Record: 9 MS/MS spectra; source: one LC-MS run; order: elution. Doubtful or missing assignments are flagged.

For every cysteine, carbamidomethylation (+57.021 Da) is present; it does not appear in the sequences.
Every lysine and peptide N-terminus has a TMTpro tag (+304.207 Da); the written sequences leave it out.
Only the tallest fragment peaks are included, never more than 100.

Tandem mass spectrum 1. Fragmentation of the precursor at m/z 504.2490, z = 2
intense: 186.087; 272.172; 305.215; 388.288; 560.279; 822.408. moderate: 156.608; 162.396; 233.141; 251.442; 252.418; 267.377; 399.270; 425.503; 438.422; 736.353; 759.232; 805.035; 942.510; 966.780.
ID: unidentified

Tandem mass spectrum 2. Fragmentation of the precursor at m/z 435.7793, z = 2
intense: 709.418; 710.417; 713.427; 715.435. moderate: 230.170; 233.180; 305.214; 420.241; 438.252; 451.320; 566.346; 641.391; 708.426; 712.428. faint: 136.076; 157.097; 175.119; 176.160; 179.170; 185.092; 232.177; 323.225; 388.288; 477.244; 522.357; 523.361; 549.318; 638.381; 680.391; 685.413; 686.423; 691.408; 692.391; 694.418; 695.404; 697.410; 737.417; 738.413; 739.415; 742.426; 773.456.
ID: unidentified

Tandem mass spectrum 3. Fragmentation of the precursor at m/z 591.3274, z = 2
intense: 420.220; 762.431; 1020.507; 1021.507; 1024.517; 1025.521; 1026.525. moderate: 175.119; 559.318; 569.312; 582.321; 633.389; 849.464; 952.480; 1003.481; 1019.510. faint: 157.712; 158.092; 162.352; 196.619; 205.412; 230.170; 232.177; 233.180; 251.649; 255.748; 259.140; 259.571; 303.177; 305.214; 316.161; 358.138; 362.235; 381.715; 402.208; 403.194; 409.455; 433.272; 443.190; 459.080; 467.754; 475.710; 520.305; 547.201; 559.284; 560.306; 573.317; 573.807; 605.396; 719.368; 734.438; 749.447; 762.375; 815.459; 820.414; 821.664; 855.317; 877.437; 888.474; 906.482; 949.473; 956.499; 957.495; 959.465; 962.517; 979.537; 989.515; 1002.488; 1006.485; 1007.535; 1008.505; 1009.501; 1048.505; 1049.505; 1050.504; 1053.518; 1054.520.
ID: GTGLESGTR
Estimated confidence: high
PTMs: only the fixed ones; Molecular formula: C42[13C]7H85N13[15N]2O18; Residues the ladder does not order: none
Annotation: y1 (175.12), y4 (420.22), y7 (719.37), y8 (820.41), b1 (362.24), b3 (520.31), b4 (633.39), b5 (762.43), b6 (849.46), b7 (906.48), b8 (1007.54), y1-NH3 (158.09), y2-NH3 (259.14), y3-NH3 (316.16), y4-H2O (402.21), y4-NH3 (403.19), b7-H2O (888.47), b8-H2O (989.52), a4 (605.40), a5 (734.44), a8 (979.54), p-H2O++ (582.32), cleaved tag (305.21)

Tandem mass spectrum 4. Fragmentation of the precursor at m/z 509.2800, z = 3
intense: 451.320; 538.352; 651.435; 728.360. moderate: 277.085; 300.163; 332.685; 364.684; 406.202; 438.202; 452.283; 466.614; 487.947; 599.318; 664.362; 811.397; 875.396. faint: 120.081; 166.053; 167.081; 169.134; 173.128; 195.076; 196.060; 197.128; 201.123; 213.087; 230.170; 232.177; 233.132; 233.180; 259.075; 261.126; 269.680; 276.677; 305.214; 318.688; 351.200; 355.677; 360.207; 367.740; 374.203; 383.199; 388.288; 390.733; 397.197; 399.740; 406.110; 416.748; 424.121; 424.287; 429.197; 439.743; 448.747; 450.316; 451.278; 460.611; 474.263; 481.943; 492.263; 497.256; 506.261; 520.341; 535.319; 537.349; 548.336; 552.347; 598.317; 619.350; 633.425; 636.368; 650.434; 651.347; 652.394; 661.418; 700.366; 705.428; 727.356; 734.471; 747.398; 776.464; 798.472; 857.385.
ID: FM[+15.9949]EM[+15.9949]LSK
Estimated confidence: very high
PTMs: oxidation on M2 and oxidation on M4; Molecular formula: C55[13C]14H114N10[15N]4O19S2; Residues the ladder does not order: none
Annotation: y1 (451.32), y2 (538.35), y2++ (269.68), y3 (651.44), y4 (798.47), y4++ (399.74), b1 (452.28), b2 (599.32), b3 (728.36), b4 (875.40), y2-H2O (520.34), y3-H2O (633.43), y4-CH4SO (734.47), y4-CH4SO++ (367.74), y4-H2O++ (390.73), b2-CH4SO (535.32), b3-CH4SO (664.36), b4-CH4SO (811.40), b4-H2O (857.39), a1 (424.29), a3 (700.37), p-CH4SO+++ (487.95), internal-LS-CO (173.13), internal-LS (201.12), internal-M[+15.9949]L-CO (233.13), internal-M[+15.9949]E-H2O (259.08), internal-M[+15.9949]L (261.13), internal-M[+15.9949]E (277.09), internal-M[+15.9949]EM[+15.9949]-H2O (406.11), internal-M[+15.9949]EM[+15.9949] (424.12), immonium F (120.08), cleaved tag (305.21)

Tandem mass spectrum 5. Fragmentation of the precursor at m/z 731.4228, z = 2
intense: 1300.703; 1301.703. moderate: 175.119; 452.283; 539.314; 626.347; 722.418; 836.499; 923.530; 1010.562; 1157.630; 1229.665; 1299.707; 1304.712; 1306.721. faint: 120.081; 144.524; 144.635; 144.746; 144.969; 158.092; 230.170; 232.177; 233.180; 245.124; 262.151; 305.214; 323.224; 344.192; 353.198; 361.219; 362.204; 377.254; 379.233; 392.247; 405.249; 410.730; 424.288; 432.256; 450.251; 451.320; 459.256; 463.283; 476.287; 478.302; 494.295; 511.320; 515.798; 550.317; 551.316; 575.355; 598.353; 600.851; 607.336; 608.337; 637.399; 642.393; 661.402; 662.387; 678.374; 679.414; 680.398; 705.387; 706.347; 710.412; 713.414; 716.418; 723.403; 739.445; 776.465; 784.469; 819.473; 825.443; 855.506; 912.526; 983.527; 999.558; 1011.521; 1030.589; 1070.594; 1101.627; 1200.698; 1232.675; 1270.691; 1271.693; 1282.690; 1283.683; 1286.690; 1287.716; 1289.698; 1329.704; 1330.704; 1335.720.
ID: FSSPPPLAVSR
Estimated confidence: very high
PTMs: only the fixed ones; Molecular formula: C61[13C]7H109N15[15N]2O18; Residues the ladder does not order: P6-L7
Annotation: y1 (175.12), y2 (262.15), y3 (361.22), y4 (432.26), y6 (642.39), y7 (739.45), y8 (836.50), y9 (923.53), y10 (1010.56), b1 (452.28), b2 (539.31), b3 (626.35), b4 (723.40), b7 (1030.59), b8 (1101.63), b9 (1200.70), b10 (1287.72), y1-NH3 (158.09), y2-NH3 (245.12), y3-NH3 (344.19), y8-NH3 (819.47), b3-H2O (608.34), b4-H2O (705.39), a1 (424.29), a2 (511.32), a3 (598.35), p-H2O++ (722.42), internal-PPLA (379.23), internal-PPPL (405.25), internal-PPPLA (476.29), internal-PPLAV (478.30), internal-PPPLAV (575.36), immonium F (120.08), cleaved tag (305.21)

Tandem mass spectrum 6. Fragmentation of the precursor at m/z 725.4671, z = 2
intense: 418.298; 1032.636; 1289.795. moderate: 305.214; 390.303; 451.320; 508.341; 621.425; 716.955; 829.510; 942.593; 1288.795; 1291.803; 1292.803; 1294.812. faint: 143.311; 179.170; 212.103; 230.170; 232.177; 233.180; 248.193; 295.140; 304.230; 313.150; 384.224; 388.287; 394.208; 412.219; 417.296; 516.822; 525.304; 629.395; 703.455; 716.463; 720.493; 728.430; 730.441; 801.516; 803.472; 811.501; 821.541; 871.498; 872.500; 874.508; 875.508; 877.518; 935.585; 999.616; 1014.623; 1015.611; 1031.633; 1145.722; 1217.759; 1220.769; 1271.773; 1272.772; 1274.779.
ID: LPNTVLGK
Estimated confidence: very high
PTMs: only the fixed ones; Molecular formula: C54[13C]14H118N12[15N]4O17; Residues the ladder does not order: none
Annotation: y1 (451.32), y2 (508.34), y3 (621.43), y4 (720.49), y5 (821.54), y6 (935.59), y7 (1032.64), y7++ (516.82), b1 (418.30), b3 (629.40), b4 (730.44), b5 (829.51), b6 (942.59), b7 (999.62), y7-H2O (1014.62), y7-NH3 (1015.61), b5-H2O (811.50), a1 (390.30), a5 (801.52), p-H2O++ (716.46), p-NH3++ (716.96), internal-PN (212.10), internal-PNT-H2O (295.14), internal-PNT (313.15), internal-PNTV (412.22), internal-PNTVL (525.30), cleaved tag (305.21)

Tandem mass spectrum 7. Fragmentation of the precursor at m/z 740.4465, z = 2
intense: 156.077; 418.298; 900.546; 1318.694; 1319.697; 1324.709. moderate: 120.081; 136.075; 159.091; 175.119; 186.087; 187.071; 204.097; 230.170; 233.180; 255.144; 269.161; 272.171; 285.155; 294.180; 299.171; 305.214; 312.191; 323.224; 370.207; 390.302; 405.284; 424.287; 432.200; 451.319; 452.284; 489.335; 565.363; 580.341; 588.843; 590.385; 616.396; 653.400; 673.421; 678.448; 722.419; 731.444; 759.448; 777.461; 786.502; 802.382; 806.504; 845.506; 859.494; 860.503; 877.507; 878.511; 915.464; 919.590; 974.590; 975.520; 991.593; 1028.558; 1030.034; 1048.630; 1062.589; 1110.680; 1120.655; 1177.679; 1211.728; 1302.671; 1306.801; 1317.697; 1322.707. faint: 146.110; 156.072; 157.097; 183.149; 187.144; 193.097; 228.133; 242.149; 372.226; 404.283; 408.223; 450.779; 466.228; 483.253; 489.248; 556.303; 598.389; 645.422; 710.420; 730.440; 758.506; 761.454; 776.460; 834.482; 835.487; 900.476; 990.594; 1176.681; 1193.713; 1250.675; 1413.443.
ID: no peptide assigned

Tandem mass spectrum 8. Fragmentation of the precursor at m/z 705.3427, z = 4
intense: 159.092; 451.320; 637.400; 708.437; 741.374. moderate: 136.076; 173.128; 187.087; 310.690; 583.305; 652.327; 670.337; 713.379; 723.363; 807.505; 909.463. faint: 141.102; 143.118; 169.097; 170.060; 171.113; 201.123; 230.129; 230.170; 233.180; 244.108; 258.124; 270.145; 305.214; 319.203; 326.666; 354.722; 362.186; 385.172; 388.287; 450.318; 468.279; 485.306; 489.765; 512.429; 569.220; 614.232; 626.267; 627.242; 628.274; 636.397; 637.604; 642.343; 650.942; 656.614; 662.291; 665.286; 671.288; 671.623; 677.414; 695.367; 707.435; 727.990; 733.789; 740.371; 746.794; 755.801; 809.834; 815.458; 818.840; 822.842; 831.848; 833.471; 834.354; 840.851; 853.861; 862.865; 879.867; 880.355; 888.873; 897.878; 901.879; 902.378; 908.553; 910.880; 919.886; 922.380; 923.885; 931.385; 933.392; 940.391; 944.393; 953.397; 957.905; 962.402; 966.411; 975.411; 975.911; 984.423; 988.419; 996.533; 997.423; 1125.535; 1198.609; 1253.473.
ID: no confident match

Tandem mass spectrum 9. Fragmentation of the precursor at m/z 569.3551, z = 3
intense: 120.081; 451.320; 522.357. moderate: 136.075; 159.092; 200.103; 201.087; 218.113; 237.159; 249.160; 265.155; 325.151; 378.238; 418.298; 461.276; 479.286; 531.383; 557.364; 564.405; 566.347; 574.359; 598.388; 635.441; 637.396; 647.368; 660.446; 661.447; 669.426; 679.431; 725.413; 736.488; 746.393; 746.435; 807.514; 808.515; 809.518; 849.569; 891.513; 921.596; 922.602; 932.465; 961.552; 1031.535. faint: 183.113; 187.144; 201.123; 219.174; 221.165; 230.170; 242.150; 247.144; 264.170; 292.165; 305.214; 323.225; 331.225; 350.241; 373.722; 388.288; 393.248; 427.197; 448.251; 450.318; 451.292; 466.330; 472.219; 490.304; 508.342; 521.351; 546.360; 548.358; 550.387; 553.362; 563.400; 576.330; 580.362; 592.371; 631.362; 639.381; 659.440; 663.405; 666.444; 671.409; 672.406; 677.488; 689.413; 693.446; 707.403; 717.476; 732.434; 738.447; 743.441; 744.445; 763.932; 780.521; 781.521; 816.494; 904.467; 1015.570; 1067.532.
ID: unidentified

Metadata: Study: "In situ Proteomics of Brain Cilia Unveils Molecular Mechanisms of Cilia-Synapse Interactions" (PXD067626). Origin (species): Mus musculus. Conditions of this sample: extract: streptavidin-enriched biotinylated proteins; fraction: fraction 10. Enzyme: trypsin. Fragmentation type: HCD.